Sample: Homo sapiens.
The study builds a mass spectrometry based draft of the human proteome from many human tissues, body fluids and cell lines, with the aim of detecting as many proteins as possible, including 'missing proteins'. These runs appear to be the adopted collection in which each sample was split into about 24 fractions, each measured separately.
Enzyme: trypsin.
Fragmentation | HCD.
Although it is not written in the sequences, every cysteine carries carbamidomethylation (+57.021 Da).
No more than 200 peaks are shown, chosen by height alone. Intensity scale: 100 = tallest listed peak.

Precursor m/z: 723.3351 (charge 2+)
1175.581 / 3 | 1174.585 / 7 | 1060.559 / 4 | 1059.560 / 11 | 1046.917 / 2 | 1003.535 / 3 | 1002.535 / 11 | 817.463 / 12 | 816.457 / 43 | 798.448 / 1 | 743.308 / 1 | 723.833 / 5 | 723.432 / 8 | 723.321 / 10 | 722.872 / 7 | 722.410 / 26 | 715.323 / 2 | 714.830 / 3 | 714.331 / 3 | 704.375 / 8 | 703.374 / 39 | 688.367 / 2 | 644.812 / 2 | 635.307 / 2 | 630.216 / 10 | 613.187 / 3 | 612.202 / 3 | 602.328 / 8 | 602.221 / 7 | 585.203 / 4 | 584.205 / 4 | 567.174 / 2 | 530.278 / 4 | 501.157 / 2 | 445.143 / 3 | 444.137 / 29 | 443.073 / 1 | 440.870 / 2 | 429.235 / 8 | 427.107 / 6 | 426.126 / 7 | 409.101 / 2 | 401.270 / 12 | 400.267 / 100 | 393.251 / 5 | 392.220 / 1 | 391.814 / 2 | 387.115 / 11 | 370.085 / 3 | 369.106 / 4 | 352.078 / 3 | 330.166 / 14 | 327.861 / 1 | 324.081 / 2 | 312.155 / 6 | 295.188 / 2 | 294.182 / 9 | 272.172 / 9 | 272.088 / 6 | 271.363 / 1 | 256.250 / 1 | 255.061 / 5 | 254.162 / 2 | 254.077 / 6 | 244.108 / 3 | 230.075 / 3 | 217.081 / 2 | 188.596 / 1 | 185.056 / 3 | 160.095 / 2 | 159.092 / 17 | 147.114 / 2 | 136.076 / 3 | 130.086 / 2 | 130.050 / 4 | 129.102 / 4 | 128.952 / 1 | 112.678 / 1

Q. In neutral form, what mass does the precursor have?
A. 1444.656 Da, from (m/z − 1.00728) × 2.

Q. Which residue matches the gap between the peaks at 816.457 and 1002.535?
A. Gap 186.078: tryptophan (W), residue mass 186.079.

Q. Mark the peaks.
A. 400.267 is y3 | 816.457 is y7 | 703.374 is y6 | 444.137 is b4 | 159.092 is imm W | 401.270 is y3 13C | 817.463 is y7 13C | 387.115 is b3 | 1002.535 is y8 | 1059.560 is y9 | 630.216 is b5 | 602.328 is y5 | 704.375 is y6 13C | 1174.585 is y10 | 426.126 is b4-H2O | 602.221 is a5 | 272.088 is b2 | 254.077 is b2-H2O | 427.107 is b4-NH3 | 255.061 is b2-NH3 | 369.106 is b3-H2O | 129.102 is y1-H2O | 530.278 is y9++ | 1060.559 is y9 13C | 130.050 is a1 | 714.830 is p-NH3++ | 714.331 is p-H2O++ | 370.085 is b3-NH3 | 244.108 is int GW | 230.075 is int ND | 1175.581 is y10 13C | 445.143 is b4 13C | 1003.535 is y8 13C | 613.187 is b5-NH3 | 612.202 is b5-H2O | 254.162 is int PR | 147.114 is y1 | 644.812 is y11++ | 160.095 is imm W 13C | 130.086 is y1-NH3 | 798.448 is y7-H2O

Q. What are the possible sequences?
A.
* [Acetyl]-DNDGWLTSDPRK: 0.99

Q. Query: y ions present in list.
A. y1, y3, y5, y6, y7, y8, y9, y10 and y11.

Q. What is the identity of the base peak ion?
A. The m/z 400.267 peak is y3, meaning the last 3 residues (PRK), charge 1+.

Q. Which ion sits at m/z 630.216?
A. mz=630.216; ion=b5; description=the first 5 residues (DNDGW), charge 1+